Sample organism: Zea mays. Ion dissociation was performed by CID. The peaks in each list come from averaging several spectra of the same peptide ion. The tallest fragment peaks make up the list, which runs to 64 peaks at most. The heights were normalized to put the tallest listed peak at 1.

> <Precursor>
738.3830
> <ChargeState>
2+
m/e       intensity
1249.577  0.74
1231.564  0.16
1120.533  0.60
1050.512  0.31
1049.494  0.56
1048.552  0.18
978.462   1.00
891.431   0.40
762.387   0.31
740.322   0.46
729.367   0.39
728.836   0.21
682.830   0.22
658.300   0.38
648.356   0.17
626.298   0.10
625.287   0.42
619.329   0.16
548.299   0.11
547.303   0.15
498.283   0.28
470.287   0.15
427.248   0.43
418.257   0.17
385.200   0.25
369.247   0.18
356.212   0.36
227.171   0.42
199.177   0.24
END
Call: IIEAASENTEGTIK, very high, 99%
Modified residues: none
Molecular formula: C62H106N16O25
Explained intensity: 80%
Bonds covered: 9 of 13
Fragment ions:
m/z 199.177: a2
m/z 227.171: b2
m/z 356.212: b3
m/z 385.200: int. IEAA
m/z 418.257: y4
m/z 427.248: b4
m/z 470.287: a5
m/z 498.283: b5
m/z 547.303: y5
m/z 548.299: y5 M+1
m/z 625.287: y12++
m/z 648.356: y6
m/z 729.367: precursor-H2O++
m/z 762.387: y7
m/z 891.431: y8
m/z 978.462: y9
m/z 1049.494: y10
m/z 1050.512: y10 M+1
m/z 1120.533: y11
m/z 1231.564: y12-H2O
m/z 1249.577: y12